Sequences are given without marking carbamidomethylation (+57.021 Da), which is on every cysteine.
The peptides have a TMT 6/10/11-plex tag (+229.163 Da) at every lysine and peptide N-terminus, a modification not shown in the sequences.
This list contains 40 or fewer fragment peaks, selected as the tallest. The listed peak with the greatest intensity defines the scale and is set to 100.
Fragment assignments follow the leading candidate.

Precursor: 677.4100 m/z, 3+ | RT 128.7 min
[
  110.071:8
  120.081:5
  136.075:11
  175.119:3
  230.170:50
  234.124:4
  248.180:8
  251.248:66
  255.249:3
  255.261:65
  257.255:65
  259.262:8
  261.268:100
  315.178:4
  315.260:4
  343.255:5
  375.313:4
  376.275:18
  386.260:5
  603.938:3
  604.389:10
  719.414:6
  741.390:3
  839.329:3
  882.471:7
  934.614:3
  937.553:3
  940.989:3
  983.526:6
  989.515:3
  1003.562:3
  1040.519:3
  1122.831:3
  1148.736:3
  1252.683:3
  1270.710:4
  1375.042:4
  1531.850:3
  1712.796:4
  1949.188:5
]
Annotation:
- 136.075: immonium Y
- 230.170: cleaved tag
- 315.260: a1
- 343.255: b1
- 376.275: y1
- 604.389: y3
- 719.414: y4
- 882.471: y5
- 934.614: b4
- 983.526: y6
- 1148.736: b6
Rank 1: LKYALTYDEVK
Chance of being right: 90%
Modified residues: only the fixed ones
Error: +0.7 ppm
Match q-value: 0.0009
Residues whose order the peaks leave open: K2-A4, E9-V10

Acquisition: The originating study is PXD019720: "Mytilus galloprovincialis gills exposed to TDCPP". Source species: Mytilus galloprovincialis. Sample conditions: run type: fraction series; material: gills; mixed conditions: control, solvent control (acetone) and TDCPP 10 µg/L at 7 and 28 days; extract: high pH reversed-phase peptide fraction; fraction: fraction 6. The proteins were cleaved with trypsin. Measured on LTQ Orbitrap Elite.